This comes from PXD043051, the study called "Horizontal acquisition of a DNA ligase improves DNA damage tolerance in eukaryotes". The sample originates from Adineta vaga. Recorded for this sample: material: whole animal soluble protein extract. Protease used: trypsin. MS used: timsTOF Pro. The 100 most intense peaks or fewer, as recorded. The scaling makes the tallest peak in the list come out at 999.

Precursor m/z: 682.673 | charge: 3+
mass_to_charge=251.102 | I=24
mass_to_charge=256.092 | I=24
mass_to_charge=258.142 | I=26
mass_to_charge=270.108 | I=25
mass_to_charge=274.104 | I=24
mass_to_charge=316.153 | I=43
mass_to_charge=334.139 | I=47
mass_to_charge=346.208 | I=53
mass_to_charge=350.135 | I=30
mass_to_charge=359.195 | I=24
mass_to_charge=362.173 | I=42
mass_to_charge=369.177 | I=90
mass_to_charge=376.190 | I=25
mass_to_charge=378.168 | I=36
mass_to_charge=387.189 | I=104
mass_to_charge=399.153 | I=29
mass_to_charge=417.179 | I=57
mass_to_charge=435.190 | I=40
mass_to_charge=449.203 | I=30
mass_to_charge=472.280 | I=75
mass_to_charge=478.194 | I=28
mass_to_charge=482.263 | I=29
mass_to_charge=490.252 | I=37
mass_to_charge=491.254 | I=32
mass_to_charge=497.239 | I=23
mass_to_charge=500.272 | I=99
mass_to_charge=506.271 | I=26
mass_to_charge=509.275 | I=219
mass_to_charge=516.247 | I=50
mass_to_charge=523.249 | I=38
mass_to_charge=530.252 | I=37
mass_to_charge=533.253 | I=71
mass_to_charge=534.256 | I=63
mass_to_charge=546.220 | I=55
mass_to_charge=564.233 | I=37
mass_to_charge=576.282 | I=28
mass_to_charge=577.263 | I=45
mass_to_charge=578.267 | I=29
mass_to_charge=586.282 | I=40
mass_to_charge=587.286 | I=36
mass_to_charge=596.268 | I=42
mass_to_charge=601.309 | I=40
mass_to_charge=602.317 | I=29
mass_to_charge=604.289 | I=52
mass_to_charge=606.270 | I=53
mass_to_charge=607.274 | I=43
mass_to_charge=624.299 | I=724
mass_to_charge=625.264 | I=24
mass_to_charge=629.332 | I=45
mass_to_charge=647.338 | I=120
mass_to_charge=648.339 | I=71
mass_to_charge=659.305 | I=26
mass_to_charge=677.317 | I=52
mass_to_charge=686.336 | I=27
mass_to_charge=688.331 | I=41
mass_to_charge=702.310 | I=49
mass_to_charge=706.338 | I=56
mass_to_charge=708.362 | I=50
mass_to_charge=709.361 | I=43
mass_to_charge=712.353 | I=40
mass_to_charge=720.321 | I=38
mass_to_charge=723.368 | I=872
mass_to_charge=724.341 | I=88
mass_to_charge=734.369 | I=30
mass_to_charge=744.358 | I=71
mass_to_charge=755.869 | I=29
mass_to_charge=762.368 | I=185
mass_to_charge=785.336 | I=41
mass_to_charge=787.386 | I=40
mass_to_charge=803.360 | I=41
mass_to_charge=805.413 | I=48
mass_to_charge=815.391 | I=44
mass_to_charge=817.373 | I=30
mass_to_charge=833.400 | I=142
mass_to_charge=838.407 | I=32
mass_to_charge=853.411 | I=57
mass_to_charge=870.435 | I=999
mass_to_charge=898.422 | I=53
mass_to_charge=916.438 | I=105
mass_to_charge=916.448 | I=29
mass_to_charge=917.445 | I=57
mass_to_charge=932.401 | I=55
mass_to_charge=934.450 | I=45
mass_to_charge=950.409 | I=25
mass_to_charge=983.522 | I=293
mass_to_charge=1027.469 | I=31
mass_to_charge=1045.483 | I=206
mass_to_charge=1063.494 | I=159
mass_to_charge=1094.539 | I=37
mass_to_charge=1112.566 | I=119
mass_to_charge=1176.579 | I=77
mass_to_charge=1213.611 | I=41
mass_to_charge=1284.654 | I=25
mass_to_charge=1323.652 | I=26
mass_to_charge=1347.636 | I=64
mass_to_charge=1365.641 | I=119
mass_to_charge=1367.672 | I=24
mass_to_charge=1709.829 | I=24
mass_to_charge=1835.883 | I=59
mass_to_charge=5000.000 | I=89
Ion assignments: 346.208: y3 +AQK, 509.275: y4 +Y, 624.299: y5 +D, 723.368: y6 +V, 870.435: y7 +F, 983.522: y8 +L, 1112.566: y9 +E, 1213.611: y10 +T, 1284.654: y11 +A, 316.153: b3 +LDS, 387.189: b4 +A, 500.272: b5 +L, 647.338: b6 +F, 762.368: b7 +D, 833.400: b8 +A, 934.450: b9 +T, 1063.494: b10 +E, 1176.579: b11 +L, 1323.652: b12 +F, 258.142: y2-NH3, 706.338: y6-NH3, 853.411: y7-NH3, 1094.539: y9-H2O, 369.177: b4-H2O, 482.263: b5-H2O, 629.332: b6-H2O, 744.358: b7-H2O, 815.391: b8-H2O, 916.438: b9-H2O, 1045.483: b10-H2O, 359.195: a4, 472.280: a5, 734.369: a7, 805.413: a8, 256.092: int DSA-H2O, 274.104: int DSA, 334.139: int FDA, 350.135: int DYA, 362.173: int FVD, 376.190: int LFD, 378.168: int VDY, 435.190: int FDAT, 449.203: int VDYA, 478.194: int DYAQ, 491.254: int TELF, 648.339: b6+i, 917.445: b9-H2O+i
Ranked matches:
- LDSALFDATELFVDYAQK | very high, 99%
Elemental formula: C94H140N20O31 | Monoisotopic mass: 2044.9993 Da | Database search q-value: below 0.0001 | Observed mass: 2044.997 Da | Residues the ladder does not order: L1-S3, A16-K18